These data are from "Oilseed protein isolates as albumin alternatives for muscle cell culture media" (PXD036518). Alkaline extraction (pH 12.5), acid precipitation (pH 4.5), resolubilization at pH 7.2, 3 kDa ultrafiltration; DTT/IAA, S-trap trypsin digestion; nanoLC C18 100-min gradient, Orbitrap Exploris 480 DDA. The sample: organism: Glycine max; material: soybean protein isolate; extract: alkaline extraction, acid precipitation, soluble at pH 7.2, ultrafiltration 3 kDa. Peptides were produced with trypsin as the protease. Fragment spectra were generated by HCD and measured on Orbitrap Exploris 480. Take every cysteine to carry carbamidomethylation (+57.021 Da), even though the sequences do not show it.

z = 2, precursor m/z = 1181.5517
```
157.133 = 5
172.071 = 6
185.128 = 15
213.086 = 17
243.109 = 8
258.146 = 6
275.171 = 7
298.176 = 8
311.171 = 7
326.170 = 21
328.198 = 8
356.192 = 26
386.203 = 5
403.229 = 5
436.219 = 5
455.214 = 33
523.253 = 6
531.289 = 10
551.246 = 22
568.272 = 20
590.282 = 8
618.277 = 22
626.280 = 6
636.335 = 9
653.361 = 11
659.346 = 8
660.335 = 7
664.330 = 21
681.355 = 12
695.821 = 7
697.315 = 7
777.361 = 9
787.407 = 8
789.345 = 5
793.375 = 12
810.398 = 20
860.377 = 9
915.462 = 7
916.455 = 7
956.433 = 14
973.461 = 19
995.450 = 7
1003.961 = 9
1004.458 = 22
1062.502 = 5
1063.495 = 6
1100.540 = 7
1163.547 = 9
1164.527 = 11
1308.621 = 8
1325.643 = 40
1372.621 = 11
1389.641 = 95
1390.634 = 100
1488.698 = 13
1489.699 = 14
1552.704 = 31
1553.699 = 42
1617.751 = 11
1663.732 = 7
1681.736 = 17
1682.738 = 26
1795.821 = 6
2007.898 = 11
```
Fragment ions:
y11 M+1	1390.634
y11	1389.641
y12 M+1	1553.699
y11-CH4SO	1325.643
internal PDIE	455.214
y12	1552.704
y13 M+1	1682.738
b4	356.192
internal PDIEY	618.277
b6-NH3	551.246
y16²⁺ M+1	1004.458
b7-NH3	664.330
internal PDI	326.170
b8	810.398
b6	568.272
b9	973.461
internal PD	213.086
y13	1681.736
b2	185.128
y12-CH4SO M+1	1489.699
b9-NH3	956.433
y12-CH4SO	1488.698
b7	681.355
b8-NH3	793.375
y13-CH4SO	1617.751
y11-NH3	1372.621
a7	653.361
y4	531.289
y16²⁺	1003.961
y9	1163.547
internal AGN	243.109
a4	328.198
y5	659.346
y6	787.407
y13-H2O	1663.732
y2	275.171
y16-NH3²⁺	995.450
y7	915.462
internal GN	172.071
y2-NH3	258.146
a2	157.133
y8	1062.502
y3	403.229
y3-NH3	386.203
b5-NH3	436.219
Peptide call: LAGNPDIEYPETM(ox)QQQQQQK (0.99)
Formula: C99H156N28O37S
Monoisotopic mass: 2361.0907 Da
Explained intensity: 85%
Bonds covered: 14 of 19
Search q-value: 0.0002
Protein match: Glycinin G4 (GY4, P02858)
Species: Glycine max
Measured neutral mass: 2361.089 Da
Order not shown by the fragments: L1-A2, G3-N4, P5-D6, P10-E11, Q19-K20